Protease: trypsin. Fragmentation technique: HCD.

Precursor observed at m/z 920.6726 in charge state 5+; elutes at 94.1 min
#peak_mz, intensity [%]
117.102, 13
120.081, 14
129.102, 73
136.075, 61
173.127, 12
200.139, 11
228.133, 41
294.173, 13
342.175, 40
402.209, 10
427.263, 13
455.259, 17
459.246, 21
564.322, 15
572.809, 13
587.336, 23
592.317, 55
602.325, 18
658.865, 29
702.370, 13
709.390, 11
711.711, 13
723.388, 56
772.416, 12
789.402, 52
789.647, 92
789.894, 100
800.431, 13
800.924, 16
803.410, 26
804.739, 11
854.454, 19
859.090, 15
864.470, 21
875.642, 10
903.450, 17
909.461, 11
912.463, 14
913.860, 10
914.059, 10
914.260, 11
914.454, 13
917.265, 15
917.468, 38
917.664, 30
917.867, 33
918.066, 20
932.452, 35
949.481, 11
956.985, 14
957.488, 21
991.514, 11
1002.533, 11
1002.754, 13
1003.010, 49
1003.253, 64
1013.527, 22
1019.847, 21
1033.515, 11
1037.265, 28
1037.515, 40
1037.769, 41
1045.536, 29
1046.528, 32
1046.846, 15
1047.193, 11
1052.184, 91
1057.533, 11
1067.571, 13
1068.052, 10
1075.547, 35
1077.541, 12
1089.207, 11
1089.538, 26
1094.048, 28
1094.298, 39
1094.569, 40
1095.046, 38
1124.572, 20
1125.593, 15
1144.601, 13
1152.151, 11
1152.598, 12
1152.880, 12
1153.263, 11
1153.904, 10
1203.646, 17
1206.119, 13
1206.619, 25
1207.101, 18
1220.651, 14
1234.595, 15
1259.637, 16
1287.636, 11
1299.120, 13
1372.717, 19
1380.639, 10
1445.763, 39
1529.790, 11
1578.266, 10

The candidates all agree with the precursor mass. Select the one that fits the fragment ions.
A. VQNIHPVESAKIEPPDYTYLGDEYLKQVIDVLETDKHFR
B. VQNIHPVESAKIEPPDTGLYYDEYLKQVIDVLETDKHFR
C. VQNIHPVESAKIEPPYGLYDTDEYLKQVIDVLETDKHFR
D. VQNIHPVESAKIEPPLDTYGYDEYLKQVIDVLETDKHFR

VQNIHPVESAKIEPPDTGLYYDEYLKQVIDVLETDKHFR, choice B.

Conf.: secure
What each peak is: 459.246 [y(3)], 587.336 [y(4)], 294.173 [y(4)++], 702.370 [y(5)], 803.410 [y(6)], 402.209 [y(6)++], 932.452 [y(7)], 1045.536 [y(8)], 1144.601 [y(9)], 572.809 [y(9)++], 1259.637 [y(10)], 1372.717 [y(11)], 800.431 [y(13)++], 864.470 [y(14)++], 1002.533 [y(16)++], 711.711 [y(17)+++], 1124.572 [y(18)++], 1206.119 [y(19)++], 1287.636 [y(20)++], 1019.847 [y(25)+++], 1052.184 [y(26)+++], 228.133 [b(2)], 342.175 [b(3)], 455.259 [b(4)], 592.317 [b(5)], 917.468 [b(8)], 1075.547 [b(10)], 1203.646 [b(11)], 602.325 [b(11)++], 658.865 [b(12)++], 1445.763 [b(13)], 723.388 [b(13)++], 956.985 [b(18)++], 1013.527 [b(19)++], 1095.046 [b(20)++], 914.454 [y(7)-H2O], 1057.533 [b(10)-H2O], 200.139 [a(2)], 427.263 [a(4)], 564.322 [a(5)], 917.265 [parent-NH3^5], 120.081 [imm. F], 136.075 [imm. Y], 957.488 [b(18)++ M+1], 1206.619 [y(19)++ M+1]